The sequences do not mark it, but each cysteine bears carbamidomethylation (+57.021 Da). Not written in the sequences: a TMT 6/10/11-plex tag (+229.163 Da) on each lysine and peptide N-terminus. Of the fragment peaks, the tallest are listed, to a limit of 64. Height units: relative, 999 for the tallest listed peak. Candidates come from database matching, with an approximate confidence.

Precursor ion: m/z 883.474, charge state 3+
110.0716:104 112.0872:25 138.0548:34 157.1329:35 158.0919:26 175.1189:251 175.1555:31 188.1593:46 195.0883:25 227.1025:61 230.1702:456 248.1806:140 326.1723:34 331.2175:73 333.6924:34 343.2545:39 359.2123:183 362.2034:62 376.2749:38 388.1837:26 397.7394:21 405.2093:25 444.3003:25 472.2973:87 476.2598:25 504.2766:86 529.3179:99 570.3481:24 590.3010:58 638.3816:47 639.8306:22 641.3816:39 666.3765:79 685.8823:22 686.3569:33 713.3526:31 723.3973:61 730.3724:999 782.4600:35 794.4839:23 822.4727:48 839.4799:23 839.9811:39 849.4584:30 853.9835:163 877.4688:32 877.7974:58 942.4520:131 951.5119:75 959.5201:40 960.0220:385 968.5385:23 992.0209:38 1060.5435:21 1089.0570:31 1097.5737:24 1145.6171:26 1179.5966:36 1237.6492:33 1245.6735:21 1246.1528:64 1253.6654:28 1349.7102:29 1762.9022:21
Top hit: ELGHGVEGGNVAKPDPEVTER (secure, 99%)
PTMs: only the fixed ones | Chemical formula: C108[13C]8H188N30[15N]2O38 | Share of listed intensity explained: 84% | Bonds covered: 15 of 20 | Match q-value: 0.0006 | Source protein: Hemopexin (HPX, Q3SZV7) | Residues: 31-51 | Organism: Bos taurus | Observed mass: 2647.400 Da | Order taken from the database: G8-N10, P14-D15, P16-E17, T19-E20
Labelled peaks:
730.3724  y6
230.1702  tag ion
960.0220  b15 2+
175.1189  y1
359.2123  b1
853.9835  b13 2+
942.4520  y8
110.0716  imm(H)
529.3179  b3
472.2973  b2
504.2766  y4
666.3765  b4
951.5119  b7
331.2175  a1
362.2034  b5 2+
227.1025  PE internal
723.3973  b5
590.3010  b10 2+
877.7974  p-NH3 3+
822.4727  b6
638.3816  a4
641.3816  AKPD internal
992.0209  y17 2+
1179.5966  b10
326.1723  PEV internal
333.6924  b4 2+
1237.6492  b20 2+
877.4688  p-H2O 3+
1089.0570  y19 2+
713.3526  y6-NH3
849.4584  y14 2+
1349.7102  b12
158.0919  y1-NH3
388.1837  y3-NH3
444.3003  a2
112.0872  imm(R-NH3)
476.2598  b7 2+
405.2093  y3
195.0883  GH internal
570.3481  KPD internal
685.8823  y10 2+
639.8306  b11 2+
1060.5435  y18 2+

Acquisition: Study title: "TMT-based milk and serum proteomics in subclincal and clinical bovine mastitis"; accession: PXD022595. The sample was sourced from Bos taurus. The proteins had been digested by trypsin. Which instrument? Q Exactive.